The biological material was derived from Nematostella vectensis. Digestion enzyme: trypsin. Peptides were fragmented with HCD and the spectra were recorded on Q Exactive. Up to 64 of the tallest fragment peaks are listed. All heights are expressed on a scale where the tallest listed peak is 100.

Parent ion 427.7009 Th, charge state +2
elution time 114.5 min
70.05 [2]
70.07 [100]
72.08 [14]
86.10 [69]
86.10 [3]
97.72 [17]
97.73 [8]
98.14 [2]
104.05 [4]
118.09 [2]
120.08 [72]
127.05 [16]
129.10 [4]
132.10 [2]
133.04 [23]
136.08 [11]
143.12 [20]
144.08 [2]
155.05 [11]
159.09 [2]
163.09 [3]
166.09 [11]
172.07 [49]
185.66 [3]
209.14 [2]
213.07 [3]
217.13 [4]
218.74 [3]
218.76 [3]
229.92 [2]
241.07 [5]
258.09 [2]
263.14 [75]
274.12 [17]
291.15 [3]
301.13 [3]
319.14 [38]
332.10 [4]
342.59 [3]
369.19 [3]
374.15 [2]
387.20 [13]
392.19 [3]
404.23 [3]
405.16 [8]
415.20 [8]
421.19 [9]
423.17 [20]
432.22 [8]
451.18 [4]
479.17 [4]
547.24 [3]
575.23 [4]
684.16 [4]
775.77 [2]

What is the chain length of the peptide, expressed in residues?
7 residues.

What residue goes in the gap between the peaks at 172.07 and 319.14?
The gap is 147.07, which matches phenylalanine (F), residue mass 147.07.

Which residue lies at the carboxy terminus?
It is phenylalanine (F).

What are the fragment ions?
166.09: y1
263.14: y2
423.17: y3
172.07: b2
319.14: b3
432.22: b4
405.16: y3-18
155.05: b2-17
415.20: b4-17
575.23: b5-17
144.08: a2
291.15: a3
258.09: int(C[+57.0215]P)
421.19: int(FIC[+57.0215])
70.07: immonium P
86.10: immonium L/I
120.08: immonium F
133.04: immonium C(cam)

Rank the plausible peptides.
#1 GNFIC[+57.0215]PF (high, 95%)

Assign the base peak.
You are looking at immonium P at m/z 70.07, which corresponds to the immonium ion of proline.

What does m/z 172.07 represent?
The peak at m/z 172.07 is the ion b2, which here means the first 2 residues (GN), charge 1+.

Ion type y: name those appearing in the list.
y1, y2 and y3.

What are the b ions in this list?
b2, b3 and b4.